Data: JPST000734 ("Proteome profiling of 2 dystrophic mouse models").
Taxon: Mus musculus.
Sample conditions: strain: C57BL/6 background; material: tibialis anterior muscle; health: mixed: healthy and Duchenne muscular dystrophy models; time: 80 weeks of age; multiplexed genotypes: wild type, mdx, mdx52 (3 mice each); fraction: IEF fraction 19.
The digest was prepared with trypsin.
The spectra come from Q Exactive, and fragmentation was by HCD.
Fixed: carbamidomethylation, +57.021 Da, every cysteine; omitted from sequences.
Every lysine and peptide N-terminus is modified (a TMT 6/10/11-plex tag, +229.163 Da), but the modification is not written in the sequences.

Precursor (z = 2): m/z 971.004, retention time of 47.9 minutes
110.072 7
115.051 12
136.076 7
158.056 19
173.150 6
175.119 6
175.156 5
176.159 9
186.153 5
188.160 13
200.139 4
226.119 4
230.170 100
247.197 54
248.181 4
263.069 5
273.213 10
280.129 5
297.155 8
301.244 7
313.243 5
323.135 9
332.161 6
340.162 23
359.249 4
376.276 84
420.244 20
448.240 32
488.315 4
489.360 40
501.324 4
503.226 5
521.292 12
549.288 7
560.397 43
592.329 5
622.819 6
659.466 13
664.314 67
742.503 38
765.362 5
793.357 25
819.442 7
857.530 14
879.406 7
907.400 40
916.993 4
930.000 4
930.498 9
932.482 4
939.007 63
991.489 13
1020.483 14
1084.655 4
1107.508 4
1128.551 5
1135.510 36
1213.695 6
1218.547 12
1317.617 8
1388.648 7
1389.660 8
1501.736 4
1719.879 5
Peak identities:
| m/z | ion |
|---|---|
| 230.170 | intact tag |
| 263.069 | internal DM(ox) |
| 359.249 | y1-17 |
| 376.276 | y1 |
| 420.244 | a1 |
| 448.240 | b1 |
| 489.360 | y2 |
| 521.292 | a2 |
| 549.288 | b2 |
| 560.397 | y3 |
| 659.466 | y4 |
| 664.314 | b3 |
| 742.503 | y5-64 |
| 765.362 | a4 |
| 793.357 | b4 |
| 857.530 | y6-64 |
| 879.406 | a5 |
| 907.400 | b5 |
| 939.007 | prec-64(2+) |
| 1020.483 | b6 |
| 1084.655 | y8-64 |
| 1135.510 | b7 |
| 1213.695 | y9-64 |
| 1218.547 | b8-64 |
| 1317.617 | b9-64 |
| 1388.648 | b10-64 |
| 1389.660 | b10-64 iso1 |
| 1501.736 | b11-64 |
Candidates: {"W(diox)TDENIDM(ox)VALK": "90%"}
Elemental formula: C79[13C]8H139N17[15N]2O28S
Monoisotopic mass: 1939.9967 Da
Backbone bonds with an ion: 11 of 11
Organism: Mus musculus
Measured neutral mass: 1939.993 Da
Order not fixed by the main ion series: none